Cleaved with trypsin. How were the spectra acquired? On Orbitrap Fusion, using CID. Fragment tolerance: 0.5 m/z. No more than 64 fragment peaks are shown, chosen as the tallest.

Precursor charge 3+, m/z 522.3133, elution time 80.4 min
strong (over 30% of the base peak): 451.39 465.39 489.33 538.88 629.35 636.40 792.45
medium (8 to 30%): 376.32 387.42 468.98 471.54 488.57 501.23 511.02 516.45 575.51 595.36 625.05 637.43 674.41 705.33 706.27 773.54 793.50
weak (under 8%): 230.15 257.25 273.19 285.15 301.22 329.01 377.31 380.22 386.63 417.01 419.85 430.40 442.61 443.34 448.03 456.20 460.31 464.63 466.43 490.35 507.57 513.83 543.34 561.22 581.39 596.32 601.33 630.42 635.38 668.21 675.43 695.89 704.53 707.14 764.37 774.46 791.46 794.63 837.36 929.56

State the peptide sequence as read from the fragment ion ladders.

The 3+ precursor ion, m/z 522.3133, has neutral mass 1563.918 Da.

Start at 19.018 (water plus a proton) and follow the y series from the C-terminus:
y1 376.32: +357.30 = K(+229.16)
y2 489.33: +113.01 = L/I
y3 636.40: +147.07 = F
y4 773.54: +137.14 = H
The gap from the last y ion to the whole peptide (MH+) is 791.39, which corresponds to an unread stretch

b series from the N-terminal end, starting value H+ (1.007):
b2 430.40: +429.39 = perhaps A + E, or L/I + S, or T + V, after taking off the terminal +229.16 (order unknown)
b3 501.23: +70.83 = A
b4 629.35: +128.12 = Q
b5 792.45: +163.10 = Y
b6 929.56: +137.11 = H
From the last b ion to the whole peptide (MH+ - H2O): 617.35 = an unread stretch

What the steps support is (429.39 Da)AQYHFLK(tmt); they leave the rest open. Read L as L or I.

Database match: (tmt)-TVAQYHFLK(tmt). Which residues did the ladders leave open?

- (tmt)-TV: calculated 429.279, observed 429.39
Whole peptide: calculated 1563.918 Da, measured 1563.918.

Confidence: 99%
Assignments:
465.39	b_6^2
636.40	y_3
489.33	y_2
792.45	b_5
538.88	b_7^2
629.35	b_4
376.32	y_1
387.42	y_4^2
516.45	precursor-18^3
595.36	b_8^2
468.98	y_5^2
637.43	y_3 M+1
501.23	b_3
793.50	b_5 M+1
773.54	y_4
490.35	y_2 M+1
630.42	b_4 M+1
430.40	b_2
377.31	y_1 M+1
929.56	b_6